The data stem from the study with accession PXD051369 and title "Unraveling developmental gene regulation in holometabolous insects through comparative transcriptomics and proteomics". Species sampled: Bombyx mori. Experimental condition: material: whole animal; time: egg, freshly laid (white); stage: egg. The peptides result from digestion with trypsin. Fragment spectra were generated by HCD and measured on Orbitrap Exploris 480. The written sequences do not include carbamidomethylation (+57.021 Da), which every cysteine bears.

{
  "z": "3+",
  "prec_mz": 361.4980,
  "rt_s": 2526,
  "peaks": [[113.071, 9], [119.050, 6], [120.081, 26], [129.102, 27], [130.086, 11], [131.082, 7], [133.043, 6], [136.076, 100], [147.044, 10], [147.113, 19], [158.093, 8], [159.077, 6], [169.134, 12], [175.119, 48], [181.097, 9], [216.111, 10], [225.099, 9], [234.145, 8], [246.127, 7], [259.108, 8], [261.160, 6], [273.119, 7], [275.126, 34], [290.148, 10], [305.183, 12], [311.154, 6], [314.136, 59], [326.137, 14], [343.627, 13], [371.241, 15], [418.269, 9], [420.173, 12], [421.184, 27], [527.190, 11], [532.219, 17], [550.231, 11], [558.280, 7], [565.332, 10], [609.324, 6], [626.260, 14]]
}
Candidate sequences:
#1 KMCIEMDR - 0.99
Monoisotopic mass: 1081.4719 Da
Mass error: +0.3 ppm
Explained intensity: 23%
Cleavages seen: 5 of 7
Order not shown by the fragments: K1-C3
Explained peaks: 175.119 is y1 | 421.184 is y3 | 532.219 is y4-H2O | 420.173 is b3 | 550.231 is y4 | 290.148 is y2 | 158.093 is y1-NH3 | 273.119 is y2-NH3 | 133.043 is imm(C(cam))